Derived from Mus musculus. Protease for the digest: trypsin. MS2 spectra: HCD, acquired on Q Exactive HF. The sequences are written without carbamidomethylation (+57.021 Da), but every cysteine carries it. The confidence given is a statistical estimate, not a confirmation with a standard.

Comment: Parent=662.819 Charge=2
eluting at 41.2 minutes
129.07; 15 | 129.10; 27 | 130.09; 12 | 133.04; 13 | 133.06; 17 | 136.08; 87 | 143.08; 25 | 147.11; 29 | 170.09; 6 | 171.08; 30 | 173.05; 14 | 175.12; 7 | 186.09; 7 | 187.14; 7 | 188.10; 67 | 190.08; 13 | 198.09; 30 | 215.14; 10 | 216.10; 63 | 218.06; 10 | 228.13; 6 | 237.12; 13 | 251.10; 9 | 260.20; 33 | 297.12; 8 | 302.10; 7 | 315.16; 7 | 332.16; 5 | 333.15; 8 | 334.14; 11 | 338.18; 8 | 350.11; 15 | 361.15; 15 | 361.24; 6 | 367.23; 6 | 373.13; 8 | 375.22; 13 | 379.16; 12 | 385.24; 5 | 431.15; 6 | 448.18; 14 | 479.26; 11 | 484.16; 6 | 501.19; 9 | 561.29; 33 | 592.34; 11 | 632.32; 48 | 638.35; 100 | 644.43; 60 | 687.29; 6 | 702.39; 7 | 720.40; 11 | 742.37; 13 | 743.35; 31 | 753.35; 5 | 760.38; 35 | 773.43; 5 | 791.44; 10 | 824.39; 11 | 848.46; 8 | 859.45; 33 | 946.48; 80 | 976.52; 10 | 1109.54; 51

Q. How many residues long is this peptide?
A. It has 12 residues.

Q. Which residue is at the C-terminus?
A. Lysine, i.e. K.

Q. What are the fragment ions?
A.
AG internal	129.07
y1-H2O+	129.10
y1-NH3+	130.09
immonium Y	136.08
y1+	147.11
a2+	188.10
b2-H2O+	198.09
b2+	216.10
VQ internal	228.13
YS internal	251.10
y2+	260.20
GED internal	302.10
SVQ internal	315.16
b3-H2O+	361.15
AGED internal	373.13
y3+	375.22
b3+	379.16
b4-H2O+	448.18
y5+	561.29
y6+	632.32
y7-H2O+	742.37
y7-NH3+	743.35
y7+	760.38
y8+	859.45
y9+	946.48
y10+	1109.54

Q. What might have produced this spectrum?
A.
1. NTYSVQAGEDLK - very strong

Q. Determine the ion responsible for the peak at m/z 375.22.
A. The m/z 375.22 peak is y3+, meaning the last 3 residues (DLK), charge 1+.

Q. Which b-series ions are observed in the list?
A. b2 and b3.